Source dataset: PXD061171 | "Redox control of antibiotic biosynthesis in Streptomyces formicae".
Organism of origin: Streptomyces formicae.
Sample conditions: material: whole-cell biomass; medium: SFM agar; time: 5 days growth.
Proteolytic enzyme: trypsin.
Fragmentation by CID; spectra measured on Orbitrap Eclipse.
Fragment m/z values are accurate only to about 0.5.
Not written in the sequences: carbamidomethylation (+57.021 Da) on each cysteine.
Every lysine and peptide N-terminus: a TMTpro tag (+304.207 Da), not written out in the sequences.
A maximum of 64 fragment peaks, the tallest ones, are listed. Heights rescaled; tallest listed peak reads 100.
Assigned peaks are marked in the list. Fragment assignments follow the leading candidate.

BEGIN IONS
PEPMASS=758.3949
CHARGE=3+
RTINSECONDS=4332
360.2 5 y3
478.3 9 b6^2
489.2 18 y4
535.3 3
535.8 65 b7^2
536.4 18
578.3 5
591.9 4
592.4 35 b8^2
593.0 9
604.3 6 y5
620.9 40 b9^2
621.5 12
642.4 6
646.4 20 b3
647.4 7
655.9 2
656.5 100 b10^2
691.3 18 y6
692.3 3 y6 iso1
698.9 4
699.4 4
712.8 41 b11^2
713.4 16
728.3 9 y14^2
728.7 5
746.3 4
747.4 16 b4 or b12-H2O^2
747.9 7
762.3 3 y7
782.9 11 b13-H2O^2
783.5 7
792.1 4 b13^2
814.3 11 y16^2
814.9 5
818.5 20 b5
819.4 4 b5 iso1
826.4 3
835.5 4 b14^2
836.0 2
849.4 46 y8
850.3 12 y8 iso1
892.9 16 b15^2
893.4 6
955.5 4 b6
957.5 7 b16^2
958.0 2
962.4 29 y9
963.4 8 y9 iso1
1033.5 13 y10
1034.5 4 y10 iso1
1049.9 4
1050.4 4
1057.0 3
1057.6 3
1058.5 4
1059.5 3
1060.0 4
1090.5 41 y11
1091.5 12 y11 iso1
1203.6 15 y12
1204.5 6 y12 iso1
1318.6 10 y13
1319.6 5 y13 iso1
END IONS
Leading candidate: IIDTAHDLGALSASDEGQR
Match probability: 0.99
Mods: only the fixed ones; Monoisotopic mass: 2272.1620 Da; Error: +0.4 ppm; Backbone bonds with an ion: 13 of 18; Source protein: Aminoglycoside 2'-N-acetyltransferase Aac (KY5_5685, A0A291QGY5); Measured neutral mass: 2272.163 Da; Order not shown by the fragments: I1-D3, T4-A5, G17-R19